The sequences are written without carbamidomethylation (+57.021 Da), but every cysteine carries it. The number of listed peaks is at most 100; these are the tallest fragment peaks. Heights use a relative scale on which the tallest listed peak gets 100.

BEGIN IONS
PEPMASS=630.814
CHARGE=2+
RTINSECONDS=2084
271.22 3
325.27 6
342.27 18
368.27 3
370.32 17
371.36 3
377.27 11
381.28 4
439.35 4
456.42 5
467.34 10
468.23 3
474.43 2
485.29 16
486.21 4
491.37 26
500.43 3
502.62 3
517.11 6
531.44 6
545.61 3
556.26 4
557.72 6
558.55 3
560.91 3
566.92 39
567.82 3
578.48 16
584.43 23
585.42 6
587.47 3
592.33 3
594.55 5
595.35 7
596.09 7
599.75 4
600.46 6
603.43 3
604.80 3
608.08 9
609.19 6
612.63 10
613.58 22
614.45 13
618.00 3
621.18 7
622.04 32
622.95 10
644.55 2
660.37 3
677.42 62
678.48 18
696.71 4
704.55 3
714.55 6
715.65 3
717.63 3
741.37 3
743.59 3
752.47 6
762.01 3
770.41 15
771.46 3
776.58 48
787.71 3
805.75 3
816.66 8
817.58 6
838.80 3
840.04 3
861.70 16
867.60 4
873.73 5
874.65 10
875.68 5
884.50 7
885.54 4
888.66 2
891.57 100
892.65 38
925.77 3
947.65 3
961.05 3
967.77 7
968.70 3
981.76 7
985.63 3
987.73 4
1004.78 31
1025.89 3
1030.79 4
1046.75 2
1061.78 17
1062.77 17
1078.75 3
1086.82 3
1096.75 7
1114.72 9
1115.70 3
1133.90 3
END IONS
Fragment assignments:
y3: 377.27
y4: 491.37
y5: 677.42
y6: 776.58
y7: 891.57
y8: 1004.78
y9: 1061.78
y10^2+: 566.92
b5: 370.32
b6: 485.29
b7: 584.43
b8: 770.41
b9: 884.50
b10: 985.63
b11: 1114.72
y5-NH3: 660.37
b6-H2O: 467.34
b8-H2O: 752.47
b9-NH3: 867.60
a5: 342.27
precursor-H2O^2+: 622.04
b5 isotope: 371.36
b6-H2O isotope: 468.23
b6 isotope: 486.21
b7 isotope: 585.42
y5 isotope: 678.48
b8 isotope: 771.46
b9 isotope: 885.54
y7 isotope: 892.65
Sequences that fit:
#1 AGAGLDVWNTEK 0.99
Modifications: none
Elemental formula: C55H85N15O19
Theoretical neutral mass: 1259.6146 Da
Bond coverage: 10 of 11
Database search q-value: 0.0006
Protein: NAD binding domain of 6-phosphogluconate dehydrogenase family protein (TS59_0034, A0AAE2JTF9)
Precursor neutral mass: 1259.613 Da
Cleavage: one end was not made by the enzyme
Stretches of unproven order: A1-G2

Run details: Species in the dataset: Mycoplasmoides genitalium G37 and Mycoplasma mycoides subsp. capri str. GM12. Sample conditions: strain: JCVI-Syn3A; material: membrane-enriched cell fraction; genotype: synthetic minimal genome; medium: SP4 medium with 3 mg/mL maltose; time: stationary phase; extract: trypsin/Lys-C digest, C18 cleanup. Digestion was done with trypsin. For these measurements the instrument was LTQ Orbitrap Velos Pro. The fragment scans are low resolution (about ±0.5 m/z).